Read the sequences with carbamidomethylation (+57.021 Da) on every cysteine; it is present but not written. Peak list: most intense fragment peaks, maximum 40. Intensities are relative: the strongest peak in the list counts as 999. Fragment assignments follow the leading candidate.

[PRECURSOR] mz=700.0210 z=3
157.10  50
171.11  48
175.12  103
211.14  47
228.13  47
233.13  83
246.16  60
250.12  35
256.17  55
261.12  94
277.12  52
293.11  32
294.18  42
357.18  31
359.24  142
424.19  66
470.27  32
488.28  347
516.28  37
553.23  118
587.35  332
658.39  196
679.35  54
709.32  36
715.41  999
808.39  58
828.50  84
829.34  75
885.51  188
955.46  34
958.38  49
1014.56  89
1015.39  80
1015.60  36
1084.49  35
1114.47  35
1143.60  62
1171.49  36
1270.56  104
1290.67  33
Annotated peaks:
175.12,y1
246.16,y2
359.24,y3
488.28,y4
587.35,y5
294.18,y5++
658.39,y6
715.41,y7
828.50,y8
885.51,y9
1014.56,y10
1143.60,y11
1290.67,y12
157.10,b2
256.17,b3
516.28,b5
679.35,b6
808.39,b7
955.46,b8
1084.49,b9
1270.56,b11
470.27,y4-H2O
171.11,int(GL)
228.13,int(GLG)
233.13,int(PY-CO)
261.12,int(PY)
277.12,int(EF)
293.11,int(YE)
357.18,int(EGLG)
424.19,int(PYY)
553.23,int(PYYE)
829.34,int(PYYEFE)
Peptide: VGVPYYEFEEGLGAVEIAR
Conf.: 0.99
Also possible: none close
Elemental formula: C97H144N22O30
Mass error: -0.3 ppm
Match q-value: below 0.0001
Measured neutral mass: 2097.041 Da
Order not shown by the fragments: V1-G2, P4-Y5

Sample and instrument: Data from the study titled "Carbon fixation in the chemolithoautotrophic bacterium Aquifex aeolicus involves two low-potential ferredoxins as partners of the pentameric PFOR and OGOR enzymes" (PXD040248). Organism: Aquifex aeolicus. Sample details: strain: VF5; material: cells; medium: SME mineral medium with thiosulfate under H2/CO2; time: late exponential phase; extract: total protein extract (5% SDS), S-Trap digestion. Proteins were digested with trypsin. Which instrument and fragmentation? Q Exactive and HCD.